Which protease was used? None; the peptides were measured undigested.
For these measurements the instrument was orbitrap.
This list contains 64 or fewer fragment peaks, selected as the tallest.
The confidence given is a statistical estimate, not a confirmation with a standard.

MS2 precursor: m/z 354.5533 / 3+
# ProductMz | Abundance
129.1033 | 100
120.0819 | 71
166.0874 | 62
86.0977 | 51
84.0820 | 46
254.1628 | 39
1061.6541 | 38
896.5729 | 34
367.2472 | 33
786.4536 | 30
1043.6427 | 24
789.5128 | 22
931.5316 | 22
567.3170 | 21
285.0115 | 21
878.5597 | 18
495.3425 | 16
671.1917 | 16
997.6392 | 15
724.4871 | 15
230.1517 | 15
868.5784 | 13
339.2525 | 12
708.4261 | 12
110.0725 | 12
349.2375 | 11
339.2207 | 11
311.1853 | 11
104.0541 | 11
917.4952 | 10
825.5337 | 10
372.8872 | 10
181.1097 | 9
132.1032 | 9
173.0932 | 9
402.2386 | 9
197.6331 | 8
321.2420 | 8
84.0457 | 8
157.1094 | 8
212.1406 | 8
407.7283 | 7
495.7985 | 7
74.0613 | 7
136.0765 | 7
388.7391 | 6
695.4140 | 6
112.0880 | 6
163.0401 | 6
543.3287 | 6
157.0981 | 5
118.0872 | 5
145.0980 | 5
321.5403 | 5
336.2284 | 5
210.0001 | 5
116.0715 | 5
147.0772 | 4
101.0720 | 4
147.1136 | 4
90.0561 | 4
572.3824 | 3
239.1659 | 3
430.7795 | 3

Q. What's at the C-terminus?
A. That is phenylalanine (F).

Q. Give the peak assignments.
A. {"74.0613": "T immonium", "84.0820": "K-NH3 immonium", "86.0977": "L/I immonium", "112.0880": "R-NH3 immonium", "120.0819": "F immonium", "166.0874": "y(1)", "254.1628": "b(2)", "339.2525": "a(3)", "349.2375": "b(3)-H2O", "367.2472": "b(3)", "402.2386": "internal TKTA", "495.3425": "b(4)", "567.3170": "y(5)", "695.4140": "y(6)", "724.4871": "b(6)", "825.5337": "b(7)", "868.5784": "a(8)", "878.5597": "b(8)-H2O", "896.5729": "b(8)", "1061.6541": "parent"}

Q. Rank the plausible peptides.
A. RPLKTKTAF (confident, 99%)

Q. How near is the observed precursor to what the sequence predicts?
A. That is an error of -1.2 ppm, since the calculated m/z is 354.5537.

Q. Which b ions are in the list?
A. b2, b3, b4, b6, b7 and b8.